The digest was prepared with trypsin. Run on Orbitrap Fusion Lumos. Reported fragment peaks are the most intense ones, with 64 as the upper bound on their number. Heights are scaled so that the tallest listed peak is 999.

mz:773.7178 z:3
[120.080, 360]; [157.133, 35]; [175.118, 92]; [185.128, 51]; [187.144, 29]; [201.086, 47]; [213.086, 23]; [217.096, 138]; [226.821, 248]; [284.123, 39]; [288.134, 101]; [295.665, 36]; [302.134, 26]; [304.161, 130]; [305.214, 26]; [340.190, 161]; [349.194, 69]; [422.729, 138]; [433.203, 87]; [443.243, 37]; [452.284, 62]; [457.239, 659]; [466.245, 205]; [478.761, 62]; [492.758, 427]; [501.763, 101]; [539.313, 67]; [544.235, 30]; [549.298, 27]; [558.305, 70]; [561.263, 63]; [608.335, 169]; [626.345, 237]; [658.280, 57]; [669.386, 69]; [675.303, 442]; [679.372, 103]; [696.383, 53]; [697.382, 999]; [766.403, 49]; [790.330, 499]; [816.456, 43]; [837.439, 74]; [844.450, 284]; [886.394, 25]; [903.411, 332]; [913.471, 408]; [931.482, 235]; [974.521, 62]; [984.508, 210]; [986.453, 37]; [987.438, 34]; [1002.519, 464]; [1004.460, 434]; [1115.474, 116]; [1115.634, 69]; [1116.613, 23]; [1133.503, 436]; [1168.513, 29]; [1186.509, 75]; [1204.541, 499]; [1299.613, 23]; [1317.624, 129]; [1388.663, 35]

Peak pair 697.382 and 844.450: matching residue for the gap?
The step is 147.068; phenylalanine (F) has residue mass 147.068 and matches it.

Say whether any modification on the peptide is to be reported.
Yes, record a TMTpro tag on the N-terminus.

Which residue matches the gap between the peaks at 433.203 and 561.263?
The two peaks differ by 128.060; this matches glutamine (Q), residue mass 128.059.

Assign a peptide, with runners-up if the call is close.
  [TMTpro]-FSSAFSALAETLDNQEER, 99%

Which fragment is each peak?
F immonium = 120.080; AL-CO internal = 157.133; y1+ = 175.118; AL internal = 185.128; AE internal = 201.086; AET-H2O internal = 284.123; AET internal = 302.134; y2+ = 304.161; intact tag = 305.214; y3+ = 433.203; b1+ = 452.284; b2+ = 539.313; y4-NH3+ = 544.235; y4+ = 561.263; b3-H2O+ = 608.335; b3+ = 626.345; y5-NH3+ = 658.280; a4+ = 669.386; y5+ = 675.303; b4-H2O+ = 679.372; b4+ = 697.382; y6+ = 790.330; a5+ = 816.456; b5+ = 844.450; y7-NH3+ = 886.394; y7+ = 903.411; b6-H2O+ = 913.471; b6+ = 931.482; a7+ = 974.521; b7-H2O+ = 984.508; y8-H2O+ = 986.453; y8-NH3+ = 987.438; b7+ = 1002.519; y8+ = 1004.460; y9+ = 1133.503; y10+ = 1204.541; y11-H2O+ = 1299.613; y11+ = 1317.624; y12+ = 1388.663

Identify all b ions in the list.
b1, b2, b3, b4, b5, b6 and b7.